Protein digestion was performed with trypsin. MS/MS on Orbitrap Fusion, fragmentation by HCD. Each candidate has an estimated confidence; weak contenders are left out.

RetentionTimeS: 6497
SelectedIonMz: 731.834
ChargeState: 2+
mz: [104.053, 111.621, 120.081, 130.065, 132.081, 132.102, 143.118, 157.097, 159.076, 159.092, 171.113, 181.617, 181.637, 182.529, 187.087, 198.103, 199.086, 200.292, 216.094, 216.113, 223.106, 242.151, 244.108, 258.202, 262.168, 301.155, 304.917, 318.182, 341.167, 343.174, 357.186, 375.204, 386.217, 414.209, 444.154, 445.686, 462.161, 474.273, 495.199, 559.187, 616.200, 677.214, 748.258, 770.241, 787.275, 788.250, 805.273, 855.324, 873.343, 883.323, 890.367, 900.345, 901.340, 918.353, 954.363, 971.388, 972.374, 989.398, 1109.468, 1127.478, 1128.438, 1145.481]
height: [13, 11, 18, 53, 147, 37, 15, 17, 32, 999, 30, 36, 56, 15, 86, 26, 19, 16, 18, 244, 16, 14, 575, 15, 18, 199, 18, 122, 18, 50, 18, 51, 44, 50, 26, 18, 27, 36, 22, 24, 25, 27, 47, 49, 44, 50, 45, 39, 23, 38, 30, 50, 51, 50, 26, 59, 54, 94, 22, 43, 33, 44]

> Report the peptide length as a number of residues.
Its length is 15 residues.

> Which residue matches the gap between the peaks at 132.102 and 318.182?
The spacing comes out at 186.080. That corresponds to tryptophan (W), residue mass 186.079.

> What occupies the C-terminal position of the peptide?
That is leucine or isoleucine (L/I).

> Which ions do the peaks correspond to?
mz,ion
132.102,y1
318.182,y2
375.204,y3
474.273,y4
216.094,b3
462.161,b5
748.258,b8
805.273,b9
918.353,b10
989.398,b11
1145.481,b13
444.154,b5-H2O
559.187,b6-NH3
616.200,b7-NH3
787.275,b9-H2O
788.250,b9-NH3
900.345,b10-H2O
901.340,b10-NH3
971.388,b11-H2O
972.374,b11-NH3
1127.478,b13-H2O
890.367,a10
143.118,int. GI-CO
157.097,int. VG
171.113,int. GI
216.113,int. GW-CO
242.151,int. GIA
244.108,int. GW
343.174,int. VGW
104.053,imm(M)
159.092,imm(W)

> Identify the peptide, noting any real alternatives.
AGSMDNGDGIAVGWL
Estimated confidence: firm, 99%

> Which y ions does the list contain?
y1, y2, y3 and y4.